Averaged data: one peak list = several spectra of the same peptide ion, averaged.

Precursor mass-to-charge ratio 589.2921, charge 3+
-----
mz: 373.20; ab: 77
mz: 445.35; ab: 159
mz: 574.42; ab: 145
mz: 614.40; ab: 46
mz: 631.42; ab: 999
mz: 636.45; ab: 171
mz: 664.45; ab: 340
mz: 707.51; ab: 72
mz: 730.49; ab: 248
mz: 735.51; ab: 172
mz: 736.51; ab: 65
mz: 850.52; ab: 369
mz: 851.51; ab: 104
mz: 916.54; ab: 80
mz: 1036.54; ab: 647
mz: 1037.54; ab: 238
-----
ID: RFGGFVADADVGEQAAR
Estimated confidence: 90%
Intensity explained: 98%; Bond coverage: 7 of 16; Order not fixed by the main ion series: R1-V6, A9-D10, Q14-R17
Assigned peaks: 445.35 y(4)+, 574.42 y(5)+, 631.42 y(6)+, 730.49 y(7)+, 916.54 y(9)+, 664.45 b(6)+, 735.51 b(7)+, 850.52 b(8)+, 1036.54 b(10)+, 614.40 y(6)-NH3+, 636.45 a(6)+, 707.51 a(7)+, 736.51 b(7)+ isotope, 851.51 b(8)+ isotope, 1037.54 b(10)+ isotope

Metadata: The sample was obtained from Zea mays. These are HCD spectra. The fragment scans are low resolution (about ±0.5 m/z).